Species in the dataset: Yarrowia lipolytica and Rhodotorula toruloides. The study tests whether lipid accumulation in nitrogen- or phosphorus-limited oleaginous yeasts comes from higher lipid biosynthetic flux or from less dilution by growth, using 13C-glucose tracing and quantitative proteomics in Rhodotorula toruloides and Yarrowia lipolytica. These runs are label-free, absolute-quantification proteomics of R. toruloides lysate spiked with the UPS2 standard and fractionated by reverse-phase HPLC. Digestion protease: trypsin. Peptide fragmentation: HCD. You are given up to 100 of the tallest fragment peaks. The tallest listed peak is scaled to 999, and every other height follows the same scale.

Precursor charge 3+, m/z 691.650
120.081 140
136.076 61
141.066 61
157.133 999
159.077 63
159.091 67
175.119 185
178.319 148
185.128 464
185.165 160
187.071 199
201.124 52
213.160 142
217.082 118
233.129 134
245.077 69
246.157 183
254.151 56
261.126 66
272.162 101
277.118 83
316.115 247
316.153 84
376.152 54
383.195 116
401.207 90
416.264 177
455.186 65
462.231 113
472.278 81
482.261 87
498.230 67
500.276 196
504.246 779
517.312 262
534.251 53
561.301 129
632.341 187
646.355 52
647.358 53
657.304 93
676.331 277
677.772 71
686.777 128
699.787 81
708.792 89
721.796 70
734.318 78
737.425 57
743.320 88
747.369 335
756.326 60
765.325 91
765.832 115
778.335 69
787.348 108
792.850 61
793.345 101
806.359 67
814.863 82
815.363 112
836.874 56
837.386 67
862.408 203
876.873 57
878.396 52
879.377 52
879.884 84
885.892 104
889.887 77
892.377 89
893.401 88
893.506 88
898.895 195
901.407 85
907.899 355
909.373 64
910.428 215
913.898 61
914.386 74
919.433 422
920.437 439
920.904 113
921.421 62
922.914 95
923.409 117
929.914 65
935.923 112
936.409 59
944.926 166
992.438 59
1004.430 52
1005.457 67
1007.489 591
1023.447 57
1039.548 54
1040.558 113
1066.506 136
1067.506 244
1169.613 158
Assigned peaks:
  175.119 y1
  416.264 y4
  517.312 y5
  632.341 y6
  747.369 y7
  910.428 y8
  1007.489 y9
  504.246 y9++
  787.348 y14++
  836.874 y15++
  901.407 y16++
  944.926 y17++
  185.128 b2
  272.162 b3
  401.207 b4
  500.276 b5
  893.401 y8-NH3
  721.796 y13-H2O++
  778.335 y14-H2O++
  935.923 y17-H2O++
  936.409 y17-NH3++
  992.438 y18-H2O++
  254.151 b3-H2O
  383.195 b4-H2O
  482.261 b5-H2O
  157.133 a2
  472.278 a5
  141.066 internal-TG-H2O
  159.077 internal-TG
  185.165 internal-VL-CO
  201.124 internal-LS
  213.160 internal-VL
  217.082 internal-SE
  233.129 internal-PY-CO
  261.126 internal-PY
  316.153 internal-SEV
  376.152 internal-PYD
  136.076 Imm-Y
Proposed peptide: ALSEVLGETLPYDDTGALR plus an iron(III) ion in place of three protons (+52.911 Da), site not determined
How sure: 45%
Runners-up: ALSEVLGETLPYDDTGAIR + an iron(III) ion in place of three protons (+52.911 Da) (site open) [45%]
The sequence fits with Ile and with Leu.
Neutral mass: 2071.928 Da